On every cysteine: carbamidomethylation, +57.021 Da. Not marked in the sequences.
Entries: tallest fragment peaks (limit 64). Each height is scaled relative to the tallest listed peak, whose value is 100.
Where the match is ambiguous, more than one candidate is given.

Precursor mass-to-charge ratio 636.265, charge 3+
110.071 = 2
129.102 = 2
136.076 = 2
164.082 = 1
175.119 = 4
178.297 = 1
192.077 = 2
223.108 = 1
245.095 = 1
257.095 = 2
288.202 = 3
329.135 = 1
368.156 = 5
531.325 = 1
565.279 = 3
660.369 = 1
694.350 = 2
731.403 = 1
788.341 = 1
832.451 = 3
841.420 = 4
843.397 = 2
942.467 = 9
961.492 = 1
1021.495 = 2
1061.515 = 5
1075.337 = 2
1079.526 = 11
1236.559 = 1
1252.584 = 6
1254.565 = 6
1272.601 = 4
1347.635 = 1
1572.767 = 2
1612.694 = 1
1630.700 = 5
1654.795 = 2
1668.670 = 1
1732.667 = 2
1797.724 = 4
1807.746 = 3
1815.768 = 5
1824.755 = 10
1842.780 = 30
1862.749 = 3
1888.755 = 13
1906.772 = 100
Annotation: 175.12 [y1], 531.33 [y4], 660.37 [y5], 731.40 [y6], 832.45 [y7], 1075.34 [b9], 1612.69 [y14-H2O], 1630.70 [y14], 1668.67 [b15-CH4SO], 1732.67 [b15], 1906.77 [precursor]
Best candidate: M(+15.99)EDSVGCLETAEEVKR, carrying a calcium ion in place of two protons (+37.947 Da) at an undetermined site, 40%
Measured neutral mass: 1905.773 Da

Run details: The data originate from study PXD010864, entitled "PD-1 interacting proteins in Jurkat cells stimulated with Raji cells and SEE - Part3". Sample from Homo sapiens. Enzyme used for proteolysis: trypsin. The spectra were recorded on Orbitrap Fusion Lumos. Where isotope peaks gave a fragment's charge, it was converted to its singly charged m/z.